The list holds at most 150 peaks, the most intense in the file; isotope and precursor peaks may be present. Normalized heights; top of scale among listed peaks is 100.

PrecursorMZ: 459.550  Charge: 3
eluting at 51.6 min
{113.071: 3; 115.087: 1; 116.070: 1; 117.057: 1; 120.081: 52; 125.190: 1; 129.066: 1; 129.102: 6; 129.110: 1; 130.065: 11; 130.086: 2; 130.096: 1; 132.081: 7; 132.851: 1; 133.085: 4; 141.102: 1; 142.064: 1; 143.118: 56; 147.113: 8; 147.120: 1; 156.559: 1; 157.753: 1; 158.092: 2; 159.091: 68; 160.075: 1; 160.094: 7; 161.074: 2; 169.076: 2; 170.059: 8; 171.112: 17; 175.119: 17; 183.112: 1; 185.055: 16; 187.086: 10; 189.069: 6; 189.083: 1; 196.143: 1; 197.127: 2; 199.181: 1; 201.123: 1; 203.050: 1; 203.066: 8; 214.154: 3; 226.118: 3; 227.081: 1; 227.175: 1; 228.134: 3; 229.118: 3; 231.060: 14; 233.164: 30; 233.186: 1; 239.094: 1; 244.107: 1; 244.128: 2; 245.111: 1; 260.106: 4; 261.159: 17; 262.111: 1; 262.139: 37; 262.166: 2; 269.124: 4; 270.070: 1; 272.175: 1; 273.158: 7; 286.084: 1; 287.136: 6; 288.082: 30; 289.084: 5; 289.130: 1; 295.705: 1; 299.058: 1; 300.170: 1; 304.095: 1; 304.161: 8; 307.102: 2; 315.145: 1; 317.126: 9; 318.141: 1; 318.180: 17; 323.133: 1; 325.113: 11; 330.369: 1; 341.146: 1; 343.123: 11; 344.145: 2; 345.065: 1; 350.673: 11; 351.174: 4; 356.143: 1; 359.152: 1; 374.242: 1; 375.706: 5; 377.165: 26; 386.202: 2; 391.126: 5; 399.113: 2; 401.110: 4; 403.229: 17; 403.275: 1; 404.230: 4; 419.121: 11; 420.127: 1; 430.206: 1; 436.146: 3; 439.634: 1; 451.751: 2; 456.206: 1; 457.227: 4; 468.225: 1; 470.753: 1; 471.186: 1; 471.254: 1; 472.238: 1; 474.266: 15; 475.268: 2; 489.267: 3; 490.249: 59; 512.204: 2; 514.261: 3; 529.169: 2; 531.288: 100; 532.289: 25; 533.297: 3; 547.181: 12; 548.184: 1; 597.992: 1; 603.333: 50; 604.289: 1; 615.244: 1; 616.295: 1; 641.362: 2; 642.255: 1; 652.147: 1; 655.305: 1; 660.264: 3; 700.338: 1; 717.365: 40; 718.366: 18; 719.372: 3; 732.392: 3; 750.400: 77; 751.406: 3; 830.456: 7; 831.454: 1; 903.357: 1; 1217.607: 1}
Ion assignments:
175.119  y1 +R
304.161  y2 +E
403.229  y3 +V
474.266  y4 +A
531.288  y5 +G
717.365  y6 +W
830.456  y7 +I
231.060  b2 +DD
288.082  b3 +G
419.121  b4 +M
547.181  b5 +Q
660.264  b6 +I
903.357  b8 +WG
158.092  y1-NH3
287.136  y2-NH3
386.202  y3-NH3
514.261  y5-NH3
700.338  y6-NH3
350.673  y6-NH3²⁺
470.753  y8-H2O²⁺
270.070  b3-H2O
401.110  b4-H2O
529.169  b5-H2O
642.255  b6-H2O
203.066  a2
391.126  a4
228.134  internal GAV
304.095  internal DGM
315.145  internal WGA
317.126  internal GMQ
159.091  imm. W
160.094  imm. W iso1
289.084  b3 iso1
351.174  y6-NH3²⁺ iso1
404.230  y3 iso1
420.127  b4 iso1
471.254  y8-H2O²⁺ iso1
475.268  y4 iso1
532.289  y5 iso1
533.297  y5 iso2
548.184  b5 iso1
718.366  y6 iso1
719.372  y6 iso2
831.454  y7 iso1
Matches:
  DDGMQIWGAVER, very likely, 90%
PTMs: none
Calculated mass: 1375.6190 Da
Matched intensity: 42%
Source protein: Polyunsaturated fatty acid lipoxygenase ALOX15B (ALOX15B, O15296)
Protein's organism: Homo sapiens

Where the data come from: Origin (species): Homo sapiens. The peptides result from digestion with trypsin. Ions fragmented via HCD.